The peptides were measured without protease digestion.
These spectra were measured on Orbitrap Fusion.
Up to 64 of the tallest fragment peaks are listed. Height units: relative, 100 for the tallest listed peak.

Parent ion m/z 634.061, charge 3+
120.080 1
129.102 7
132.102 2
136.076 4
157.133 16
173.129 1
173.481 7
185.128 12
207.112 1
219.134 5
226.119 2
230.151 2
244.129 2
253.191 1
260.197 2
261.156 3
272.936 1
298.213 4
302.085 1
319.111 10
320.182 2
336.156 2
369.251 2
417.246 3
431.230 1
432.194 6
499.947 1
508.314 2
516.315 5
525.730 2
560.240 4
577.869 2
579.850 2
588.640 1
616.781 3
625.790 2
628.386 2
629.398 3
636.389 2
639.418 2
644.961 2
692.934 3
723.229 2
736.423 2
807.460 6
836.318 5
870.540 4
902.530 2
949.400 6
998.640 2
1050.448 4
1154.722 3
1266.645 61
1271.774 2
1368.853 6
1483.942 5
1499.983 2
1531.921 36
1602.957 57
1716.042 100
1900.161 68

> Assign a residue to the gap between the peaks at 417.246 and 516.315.
The observed gap, 99.069, agrees with the residue mass of valine (V), 99.068.

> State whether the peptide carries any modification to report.
The answer is no.

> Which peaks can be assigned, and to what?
{"261.16": "y2 +NK", "417.25": "y4 +GV", "516.32": "y5 +V", "629.40": "y6 +I", "870.54": "y8 +QL", "998.64": "y9 +K", "1154.72": "y11 +GV", "577.87": "y11 2+", "1368.85": "y13 +TL", "1531.92": "y14 +Y", "1602.96": "y15 +A", "1716.04": "y16 +L", "185.13": "b2 +AL", "298.21": "b3 +L", "369.25": "b4 +A", "902.53": "b9", "579.85": "b11 2+ +KQ", "1271.77": "b12 +L", "636.39": "b12 2+", "692.93": "b13 2+ +I", "129.10": "y1-H2O", "244.13": "y2-NH3", "157.13": "a2", "628.39": "parent-NH3 3+", "1900.16": "parent", "336.16": "AYT internal", "136.08": "immonium Y"}

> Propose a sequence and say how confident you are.
ALLAYTLGVKQLIVGVNK - 0.99

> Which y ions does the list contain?
y2, y4, y5, y6, y8, y9, y11, y13, y14, y15 and y16.

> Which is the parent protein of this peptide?
Elongation factor 1-alpha 1 (EEF1A1, P68104), residues 137 to 154 (shared; other genes: 2).